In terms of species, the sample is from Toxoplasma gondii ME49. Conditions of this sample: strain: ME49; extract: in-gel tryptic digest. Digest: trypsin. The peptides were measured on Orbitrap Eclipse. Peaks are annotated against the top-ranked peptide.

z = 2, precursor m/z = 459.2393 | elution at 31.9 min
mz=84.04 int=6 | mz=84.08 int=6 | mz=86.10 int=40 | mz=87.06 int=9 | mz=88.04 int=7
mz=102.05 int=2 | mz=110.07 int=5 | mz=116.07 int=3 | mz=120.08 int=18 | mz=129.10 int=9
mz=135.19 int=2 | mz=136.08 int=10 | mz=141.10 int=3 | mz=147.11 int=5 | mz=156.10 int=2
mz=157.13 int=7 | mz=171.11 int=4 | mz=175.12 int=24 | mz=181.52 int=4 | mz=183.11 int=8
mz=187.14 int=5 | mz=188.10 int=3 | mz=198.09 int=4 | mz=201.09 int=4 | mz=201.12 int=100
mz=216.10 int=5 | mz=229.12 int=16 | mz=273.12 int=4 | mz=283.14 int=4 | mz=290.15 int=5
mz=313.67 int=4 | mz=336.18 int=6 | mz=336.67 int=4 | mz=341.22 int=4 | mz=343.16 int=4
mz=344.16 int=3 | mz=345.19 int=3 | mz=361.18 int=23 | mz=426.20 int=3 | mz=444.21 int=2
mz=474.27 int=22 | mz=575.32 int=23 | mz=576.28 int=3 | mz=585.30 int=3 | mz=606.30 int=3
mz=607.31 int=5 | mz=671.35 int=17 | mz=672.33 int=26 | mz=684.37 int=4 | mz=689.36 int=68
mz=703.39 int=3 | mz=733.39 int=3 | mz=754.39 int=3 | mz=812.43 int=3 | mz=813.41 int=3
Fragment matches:
175.12 y1+ +R
290.15 y2+ +D
361.18 y3+ +A
474.27 y4+ +L
575.32 y5+ +T
689.36 y6+ +N
229.12 b2+ +DL
343.16 b3+ +N
444.21 b4+ +T
273.12 y2-NH3+
344.16 y3-NH3+
671.35 y6-H2O+
672.33 y6-NH3+
336.18 y6-H2O++
336.67 y6-NH3++
426.20 b4-H2O+
88.04 a1+
201.12 a2+
86.10 imm(L/I)
87.06 imm(N)
Proposed sequence: DLNTLADR
Confidence: 99%
Not ruled out: none found
PTMs: none
Calculated monoisotopic mass: 916.4614 Da
Mass error: +2.9 ppm
Matched intensity: 71%
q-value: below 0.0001